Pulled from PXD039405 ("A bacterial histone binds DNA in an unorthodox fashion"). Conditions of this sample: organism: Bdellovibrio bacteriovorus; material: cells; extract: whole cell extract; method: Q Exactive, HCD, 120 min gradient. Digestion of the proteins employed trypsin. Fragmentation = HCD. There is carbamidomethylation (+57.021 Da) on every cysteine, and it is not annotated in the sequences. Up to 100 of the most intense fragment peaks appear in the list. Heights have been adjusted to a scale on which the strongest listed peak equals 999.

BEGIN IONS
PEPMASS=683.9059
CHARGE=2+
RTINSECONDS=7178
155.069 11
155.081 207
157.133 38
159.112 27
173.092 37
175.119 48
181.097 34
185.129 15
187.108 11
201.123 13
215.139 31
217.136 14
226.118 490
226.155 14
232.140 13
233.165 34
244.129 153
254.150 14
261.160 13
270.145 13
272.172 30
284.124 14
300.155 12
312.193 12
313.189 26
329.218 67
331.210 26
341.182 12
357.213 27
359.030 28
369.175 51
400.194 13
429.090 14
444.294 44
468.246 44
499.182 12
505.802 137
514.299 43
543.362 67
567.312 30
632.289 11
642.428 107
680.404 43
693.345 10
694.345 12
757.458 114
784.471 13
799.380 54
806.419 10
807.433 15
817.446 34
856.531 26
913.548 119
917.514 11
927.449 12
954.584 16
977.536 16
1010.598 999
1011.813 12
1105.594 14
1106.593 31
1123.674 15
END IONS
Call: ATALPGVDVVIVGR [99%]
Mods: none
Formula: C61H107N17O18
Mass error: -0.6 ppm
Protein match: Exodeoxyribonuclease 7 large subunit (xseA, A0A1Z3NCL1)
Position in protein: 217-230
Protein's organism: Bdellovibrio bacteriovorus
Precursor neutral mass: 1365.797 Da
Residues the ladder does not order: A1-T2
Annotated peaks:
| m/z | ion |
|---|---|
| 175.12 | y1+ |
| 232.14 | y2+ |
| 331.21 | y3+ |
| 444.29 | y4+ |
| 543.36 | y5+ |
| 642.43 | y6+ |
| 757.46 | y7+ |
| 856.53 | y8+ |
| 913.55 | y9+ |
| 1010.60 | y10+ |
| 505.80 | y10++ |
| 1123.67 | y11+ |
| 173.09 | b2+ |
| 244.13 | b3+ |
| 357.21 | b4+ |
| 155.08 | b2-H2O+ |
| 226.12 | b3-H2O+ |
| 329.22 | a4+ |
| 157.13 | internal AL-CO |
| 185.13 | internal AL |
| 254.15 | internal PGV |
| 369.18 | internal PGVD |
| 468.25 | internal PGVDV |
| 567.31 | internal PGVDVV |